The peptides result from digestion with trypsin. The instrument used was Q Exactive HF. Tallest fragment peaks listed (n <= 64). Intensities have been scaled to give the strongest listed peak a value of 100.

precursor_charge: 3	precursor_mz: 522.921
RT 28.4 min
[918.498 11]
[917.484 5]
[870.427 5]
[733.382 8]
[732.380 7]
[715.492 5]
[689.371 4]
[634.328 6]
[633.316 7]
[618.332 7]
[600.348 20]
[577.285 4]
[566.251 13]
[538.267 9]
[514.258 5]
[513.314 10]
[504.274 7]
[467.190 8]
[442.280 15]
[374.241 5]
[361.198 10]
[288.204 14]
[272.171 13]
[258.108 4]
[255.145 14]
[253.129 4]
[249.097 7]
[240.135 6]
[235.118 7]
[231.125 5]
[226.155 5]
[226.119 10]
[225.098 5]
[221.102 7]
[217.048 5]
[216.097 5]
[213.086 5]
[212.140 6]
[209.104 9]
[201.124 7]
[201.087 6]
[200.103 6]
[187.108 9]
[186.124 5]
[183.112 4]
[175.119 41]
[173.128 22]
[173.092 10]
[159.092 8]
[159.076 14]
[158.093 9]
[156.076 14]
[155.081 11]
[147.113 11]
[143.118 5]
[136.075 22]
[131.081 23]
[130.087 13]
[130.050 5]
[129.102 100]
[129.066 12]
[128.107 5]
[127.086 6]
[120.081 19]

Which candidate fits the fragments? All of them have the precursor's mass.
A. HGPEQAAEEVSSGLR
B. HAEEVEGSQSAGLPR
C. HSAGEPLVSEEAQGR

HAEEVEGSQSAGLPR, choice B.

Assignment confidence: 99%
Fragment ions: y1-NH3 158.093 | y1 175.119 | b2 209.104 | int SAG 216.097 | y2-NH3 255.145 | y2 272.171 | y4 442.280 | b4 467.190 | y5 513.314 | a5 538.267 | b5 566.251 | y6 600.348